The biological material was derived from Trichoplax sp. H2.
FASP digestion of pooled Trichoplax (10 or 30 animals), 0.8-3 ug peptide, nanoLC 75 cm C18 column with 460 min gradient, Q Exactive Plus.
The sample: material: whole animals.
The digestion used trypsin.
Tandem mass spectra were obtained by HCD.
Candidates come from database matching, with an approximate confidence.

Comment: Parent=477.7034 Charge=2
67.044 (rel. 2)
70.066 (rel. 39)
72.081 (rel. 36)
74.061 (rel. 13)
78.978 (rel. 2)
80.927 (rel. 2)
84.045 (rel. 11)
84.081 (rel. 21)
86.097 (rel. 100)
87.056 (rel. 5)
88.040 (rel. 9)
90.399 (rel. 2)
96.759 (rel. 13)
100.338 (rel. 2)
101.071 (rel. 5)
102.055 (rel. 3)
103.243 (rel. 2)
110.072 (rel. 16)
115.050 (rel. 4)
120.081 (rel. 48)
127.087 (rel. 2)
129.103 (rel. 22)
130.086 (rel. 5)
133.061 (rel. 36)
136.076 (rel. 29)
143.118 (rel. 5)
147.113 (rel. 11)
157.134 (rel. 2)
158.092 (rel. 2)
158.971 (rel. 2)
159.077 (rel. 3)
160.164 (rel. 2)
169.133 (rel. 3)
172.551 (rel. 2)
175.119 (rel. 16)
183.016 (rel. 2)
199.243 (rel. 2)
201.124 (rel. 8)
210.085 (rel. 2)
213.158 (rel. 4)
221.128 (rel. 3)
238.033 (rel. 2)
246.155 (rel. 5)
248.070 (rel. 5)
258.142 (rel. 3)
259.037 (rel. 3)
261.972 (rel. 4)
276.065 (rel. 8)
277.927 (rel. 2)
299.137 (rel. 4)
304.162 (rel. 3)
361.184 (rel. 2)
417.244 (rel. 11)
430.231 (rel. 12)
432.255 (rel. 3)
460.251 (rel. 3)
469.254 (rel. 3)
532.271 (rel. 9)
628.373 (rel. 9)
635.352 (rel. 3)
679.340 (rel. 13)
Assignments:
- 175.119: y1 +R
- 304.162: y2 +E
- 417.244: y3 +I
- 532.271: y4 +D
- 679.340: y5 +F
- 276.065: b2 +DC[Carbamidomethyl]
- 158.092: y1-NH3
- 88.040: a1
- 248.070: a2
- 84.045: imm E-H2O
- 86.097: imm L/I
- 102.055: imm E
- 120.081: imm F
Assignment: DC[Carbamidomethyl]FDIER (98%)
Molecular formula: C39H59N11O15S
Monoisotopic mass: 953.3913 Da
Precursor error: +1.0 ppm
Explained intensity: 39%
Bonds covered: 5 of 6
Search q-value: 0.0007
Source protein: Major vault protein (TRIADDRAFT_64160, B3S4E2)
Protein positions: 246-252
Order not shown by the fragments: D1-C2